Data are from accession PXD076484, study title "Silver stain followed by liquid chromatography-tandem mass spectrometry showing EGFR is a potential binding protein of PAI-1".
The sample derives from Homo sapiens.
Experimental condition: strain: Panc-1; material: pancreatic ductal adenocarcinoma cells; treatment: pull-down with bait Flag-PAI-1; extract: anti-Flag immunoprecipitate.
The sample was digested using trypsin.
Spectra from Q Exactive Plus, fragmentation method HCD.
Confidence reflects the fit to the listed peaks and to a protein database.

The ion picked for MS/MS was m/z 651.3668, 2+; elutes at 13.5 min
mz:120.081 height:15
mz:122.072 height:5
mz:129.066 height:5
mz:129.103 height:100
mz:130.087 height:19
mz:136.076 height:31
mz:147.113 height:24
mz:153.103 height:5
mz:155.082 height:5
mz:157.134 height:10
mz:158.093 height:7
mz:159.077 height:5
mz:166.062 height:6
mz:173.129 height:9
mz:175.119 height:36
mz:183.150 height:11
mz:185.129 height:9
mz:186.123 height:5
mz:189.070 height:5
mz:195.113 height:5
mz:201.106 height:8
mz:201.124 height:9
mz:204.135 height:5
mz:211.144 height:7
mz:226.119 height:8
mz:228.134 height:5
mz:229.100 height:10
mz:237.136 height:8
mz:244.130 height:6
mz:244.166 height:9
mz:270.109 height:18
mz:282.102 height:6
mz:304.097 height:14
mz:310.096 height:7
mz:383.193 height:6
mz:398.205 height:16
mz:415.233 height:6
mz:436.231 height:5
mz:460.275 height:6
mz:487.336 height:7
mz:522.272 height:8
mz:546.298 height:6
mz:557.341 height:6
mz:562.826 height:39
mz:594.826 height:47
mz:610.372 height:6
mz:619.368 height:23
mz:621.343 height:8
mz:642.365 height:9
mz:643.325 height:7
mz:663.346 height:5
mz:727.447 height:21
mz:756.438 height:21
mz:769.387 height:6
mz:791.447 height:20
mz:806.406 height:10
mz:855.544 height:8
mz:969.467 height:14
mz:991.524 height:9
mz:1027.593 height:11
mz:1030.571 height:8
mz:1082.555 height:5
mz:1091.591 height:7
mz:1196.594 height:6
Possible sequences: {"LPGDKGLVLM[Oxidation]SR": "99%"}
Chemical formula: C56H100N16O17S
Error: +1.3 ppm
Backbone bonds with an ion: 7 of 11
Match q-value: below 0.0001
Protein match: Calnexin (CANX, P27824)
Location: 114-125
Residues the ladder does not order: G3-D4, G6-L7, L9-S11
Matched peaks: 158.09 y1-NH3; 175.12 y1; 183.15 a2; 211.14 b2; 270.11 internal PGD; 383.19 b4; 398.21 internal PGDK; 460.28 y8 2+; 522.27 y4; 546.30 y10 2+; 557.34 y5-CH4SO; 562.83 y11-CH4SO 2+; 594.83 y11 2+; 619.37 parent-CH4SO 2+; 621.34 y5; 642.37 parent-H2O 2+; 727.45 y7-CH4SO; 791.45 y7; 855.54 y8-CH4SO; 1027.59 y10-CH4SO; 1091.59 y10
Probably mixed in: KTGQPMINLYTDRETGK, 3+, precursor 651.33. Ions: 147.11 y1; 204.14 y2; 415.23 b4; 643.33 b6; 806.41 y7; 969.47 y8; 1082.56 y9; 1196.59 y10